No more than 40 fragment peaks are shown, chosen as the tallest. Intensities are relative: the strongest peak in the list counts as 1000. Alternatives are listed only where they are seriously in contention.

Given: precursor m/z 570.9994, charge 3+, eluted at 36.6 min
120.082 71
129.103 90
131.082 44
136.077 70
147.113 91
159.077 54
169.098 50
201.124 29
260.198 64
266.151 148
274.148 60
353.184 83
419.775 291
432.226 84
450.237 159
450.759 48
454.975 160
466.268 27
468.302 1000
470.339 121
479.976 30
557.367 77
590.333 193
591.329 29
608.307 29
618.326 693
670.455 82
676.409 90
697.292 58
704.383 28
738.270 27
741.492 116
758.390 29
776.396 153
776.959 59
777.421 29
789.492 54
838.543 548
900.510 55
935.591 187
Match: ASPPAPSPAPPAISPIIK (firm, 99%)
Elemental formula: C80H131N19O22; Theoretical neutral mass: 1709.9716 Da; Precursor mass error: +2.8 ppm; Share of listed intensity explained: 66%; Bonds covered: 11 of 17
Assignments: y1-H2O 129.103, a2 131.082, y1 147.113, b2 159.077, int(PA) 169.098, int(IS) 201.124, y2 260.198, int(PPA) 266.151, b4 353.184, y8++ 419.775, int(PPAPS) 450.237, int(PPAIS) 466.268, y9++ 468.302, y4 470.339, y5 557.367, b7 608.307, y6 670.455, y7 741.492, b9-H2O 758.390, b9 776.396, y16++ 776.959, y8 838.543, y9 935.591

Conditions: Sample origin: Homo sapiens. Fragmented by HCD.